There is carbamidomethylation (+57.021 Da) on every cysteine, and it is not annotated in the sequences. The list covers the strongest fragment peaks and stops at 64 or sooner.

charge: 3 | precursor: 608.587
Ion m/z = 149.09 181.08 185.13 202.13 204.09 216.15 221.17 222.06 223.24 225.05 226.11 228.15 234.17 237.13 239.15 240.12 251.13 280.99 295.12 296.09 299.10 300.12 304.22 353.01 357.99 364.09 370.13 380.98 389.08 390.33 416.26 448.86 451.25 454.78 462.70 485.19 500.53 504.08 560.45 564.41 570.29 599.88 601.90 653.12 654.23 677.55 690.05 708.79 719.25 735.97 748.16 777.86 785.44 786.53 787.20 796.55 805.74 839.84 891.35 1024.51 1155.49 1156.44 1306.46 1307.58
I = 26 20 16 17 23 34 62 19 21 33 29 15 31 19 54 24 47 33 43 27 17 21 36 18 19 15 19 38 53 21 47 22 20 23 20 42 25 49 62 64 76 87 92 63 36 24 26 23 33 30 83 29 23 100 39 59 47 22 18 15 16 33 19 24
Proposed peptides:
1. SQNGMENGDAGSEKDER	0.90
Molecular formula: C68H110N24O33S; Calculated monoisotopic mass: 1822.7388 Da; Matched intensity: 13%; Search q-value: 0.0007; Protein: Chromodomain Y-like protein 2 (CDYL2, Q8N8U2); Taxon: Homo sapiens; Precursor neutral mass: 1822.739 Da; Order not shown by the fragments: S1-Q2, E6-G8, A10-D15, E16-R17
Peak identities:
- y2, 304.22
- y8, 891.35
- y9²⁺, 504.08
- y12, 1306.46
- y13²⁺, 719.25
- y14²⁺, 748.16
- b2, 216.15
- b4-NH3, 370.13

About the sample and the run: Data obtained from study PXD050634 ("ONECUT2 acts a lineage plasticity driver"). Taxonomy: Homo sapiens. Sample conditions: treatment: Myc-Trap pull-down (bait ONECUT2-myc); extract: Myc-Trap immunoprecipitate, in-gel tryptic digest. The digestion used trypsin. The experiment used Orbitrap Fusion Lumos as its mass spectrometer. The fragment scans are low resolution (about ±0.5 m/z).